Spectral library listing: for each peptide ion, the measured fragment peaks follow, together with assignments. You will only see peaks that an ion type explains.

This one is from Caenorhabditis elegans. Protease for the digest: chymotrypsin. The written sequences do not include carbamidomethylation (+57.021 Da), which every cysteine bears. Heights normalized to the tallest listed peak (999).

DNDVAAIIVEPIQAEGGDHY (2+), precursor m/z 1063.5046
<pre>
m_z 183.149 height 206 ion internal PI-CO
m_z 211.144 height 197 ion internal PI
m_z 230.077 height 391 ion b2
m_z 242.150 height 145 ion internal IQ
m_z 256.165 height 149 ion internal AAI
m_z 286.139 height 112 ion internal DVA
m_z 319.140 height 414 ion y2
m_z 328.078 height 136 ion b3-NH3
m_z 329.146 height 198 ion internal NDV
m_z 339.203 height 202 ion internal PIQ
m_z 345.105 height 959 ion b3
m_z 357.177 height 175 ion internal DVAA
m_z 367.137 height 89 ion internal GGDH
m_z 410.241 height 148 ion internal PIQA
m_z 416.179 height 112 ion a4
m_z 427.147 height 123 ion b4-NH3
m_z 444.173 height 389 ion b4
m_z 498.184 height 271 ion b5-NH3
m_z 515.211 height 276 ion b5
m_z 539.284 height 147 ion internal PIQAE
m_z 548.211 height 500 ion y5
m_z 569.223 height 322 ion b6-NH3
m_z 586.248 height 538 ion b6
m_z 659.243 height 108 ion y6-H2O
m_z 677.254 height 307 ion y6
m_z 682.307 height 149 ion b7-NH3
m_z 699.332 height 265 ion b7
m_z 748.291 height 414 ion y7
m_z 858.340 height 110 ion y8-H2O
m_z 859.326 height 229 ion y8-NH3
m_z 876.352 height 183 ion y8
m_z 1068.479 height 128 ion y10-H2O
m_z 1086.487 height 999 ion y10
m_z 1197.518 height 237 ion y11-H2O
m_z 1215.530 height 263 ion y11
m_z 1314.600 height 331 ion y12
m_z 1427.684 height 363 ion y13
m_z 1540.766 height 83 ion y14
m_z 1682.849 height 82 ion y16
</pre>
Confidence: firm

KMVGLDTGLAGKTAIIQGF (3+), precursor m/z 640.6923
<pre>
m_z 166.086 height 999 ion y1
m_z 173.092 height 98 ion internal TA
m_z 185.128 height 108 ion internal LA
m_z 186.088 height 92 ion internal QG
m_z 205.098 height 83 ion y2-H2O
m_z 223.108 height 713 ion y2
m_z 242.150 height 197 ion internal IQ
m_z 286.176 height 126 ion internal TAI
m_z 333.156 height 337 ion y3-H2O
m_z 351.166 height 130 ion y3
m_z 358.209 height 71 ion internal AGKT
m_z 359.212 height 161 ion b3
m_z 529.318 height 254 ion b5
m_z 627.851 height 113 ion b13-H2O^2
m_z 636.857 height 109 ion b13^2
m_z 644.345 height 174 ion b6
m_z 745.389 height 140 ion b7
m_z 784.410 height 99 ion b8-H2O
m_z 802.415 height 420 ion b8
m_z 887.502 height 159 ion a9
m_z 915.500 height 343 ion b9
m_z 986.537 height 409 ion b10
m_z 1005.573 height 80 ion y10
m_z 1043.560 height 305 ion b11
m_z 1171.650 height 115 ion b12
m_z 1325.729 height 175 ion b14-H2O
m_z 1343.737 height 306 ion b14
m_z 1428.823 height 98 ion a15
m_z 1438.810 height 239 ion b15-H2O
m_z 1456.823 height 295 ion b15
</pre>
Confidence: firm

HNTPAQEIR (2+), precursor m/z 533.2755
<pre>
m_z 110.071 height 788 ion imm H
m_z 158.093 height 24 ion y1-NH3
m_z 175.119 height 162 ion y1
m_z 188.103 height 19 ion internal NT-CO
m_z 216.098 height 70 ion internal NT
m_z 224.114 height 72 ion a2
m_z 234.099 height 31 ion b2-H2O
m_z 235.083 height 199 ion b2-NH3
m_z 252.110 height 718 ion b2
m_z 258.109 height 24 ion internal QE
m_z 271.177 height 38 ion y2-NH3
m_z 288.203 height 304 ion y2
m_z 297.156 height 64 ion internal PAQ
m_z 329.145 height 12 ion internal AQE
m_z 335.147 height 13 ion b3-H2O
m_z 353.157 height 154 ion b3
m_z 417.247 height 36 ion y3
m_z 426.199 height 79 ion internal PAQE
m_z 521.248 height 16 ion b5
m_z 528.279 height 26 ion y4-NH3
m_z 539.283 height 49 ion internal PAQEI
m_z 545.305 height 51 ion y4
m_z 616.343 height 100 ion y5
m_z 649.306 height 21 ion b6
m_z 696.369 height 74 ion y6-NH3
m_z 713.395 height 999 ion y6
m_z 750.357 height 15 ion a7
m_z 760.339 height 15 ion b7-H2O
m_z 778.349 height 44 ion b7
m_z 796.432 height 133 ion y7-H2O
m_z 814.443 height 599 ion y7
m_z 910.475 height 92 ion y8-H2O
m_z 911.462 height 156 ion y8-NH3
m_z 928.485 height 878 ion y8
</pre>
Confidence: firm

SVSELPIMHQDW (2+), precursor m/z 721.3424
<pre>
m_z 159.092 height 39 ion imm W
m_z 159.113 height 999 ion a2
m_z 183.150 height 83 ion internal LP-CO
m_z 187.108 height 535 ion b2
m_z 199.072 height 70 ion internal SE-H2O
m_z 205.097 height 54 ion y1
m_z 211.145 height 85 ion internal LP
m_z 217.082 height 443 ion internal SE
m_z 241.113 height 64 ion internal MH-CO
m_z 243.135 height 49 ion internal EL
m_z 244.093 height 61 ion internal QD
m_z 256.130 height 198 ion b3-H2O
m_z 266.125 height 202 ion internal HQ
m_z 269.108 height 131 ion internal MH
m_z 274.140 height 133 ion b3
m_z 298.140 height 49 ion internal VSE-H2O
m_z 312.156 height 60 ion internal SEL-H2O
m_z 316.151 height 36 ion internal VSE
m_z 330.166 height 146 ion internal SEL
m_z 342.185 height 75 ion internal PIM
m_z 381.152 height 171 ion internal HQD
m_z 382.191 height 40 ion internal IMH
m_z 385.173 height 294 ion b4-H2O
m_z 397.166 height 121 ion internal MHQ
m_z 403.183 height 98 ion b4
m_z 430.173 height 57 ion y3-H2O
m_z 448.184 height 82 ion y3
m_z 463.714 height 54 ion y7^2
m_z 479.245 height 219 ion internal PIMH
m_z 498.258 height 52 ion b5-H2O
m_z 512.194 height 117 ion internal MHQD
m_z 567.230 height 35 ion y4-H2O
m_z 585.244 height 492 ion y4
m_z 607.303 height 202 ion internal PIMHQ
m_z 699.254 height 54 ion y5-NH3
m_z 716.284 height 267 ion y5
m_z 829.369 height 77 ion y6
m_z 909.400 height 70 ion y7-NH3
m_z 926.420 height 791 ion y7
m_z 1039.504 height 83 ion y8
m_z 1255.580 height 117 ion y10
</pre>
Confidence: firm

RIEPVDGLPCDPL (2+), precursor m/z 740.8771
<pre>
m_z 185.092 height 57 ion internal DP-CO
m_z 213.087 height 29 ion internal DP
m_z 229.155 height 999 ion y2
m_z 230.096 height 71 ion internal PC-CO
m_z 258.091 height 176 ion internal PC
m_z 270.194 height 34 ion b2
m_z 276.065 height 82 ion internal CD
m_z 344.182 height 83 ion y3
m_z 371.240 height 40 ion a3
m_z 373.118 height 578 ion internal PCD
m_z 382.209 height 173 ion b3-NH3
m_z 399.236 height 120 ion b3
m_z 470.170 height 45 ion internal PCDP
m_z 601.267 height 183 ion y5
m_z 693.361 height 84 ion b6-NH3
m_z 710.385 height 551 ion b6
m_z 767.407 height 291 ion b7
m_z 852.497 height 657 ion a8
m_z 862.476 height 33 ion b8-H2O
m_z 880.492 height 519 ion b8
m_z 1109.587 height 44 ion a10
m_z 1137.576 height 39 ion b10
m_z 1235.571 height 50 ion b11-NH3
m_z 1252.602 height 409 ion b11
</pre>
Confidence: firm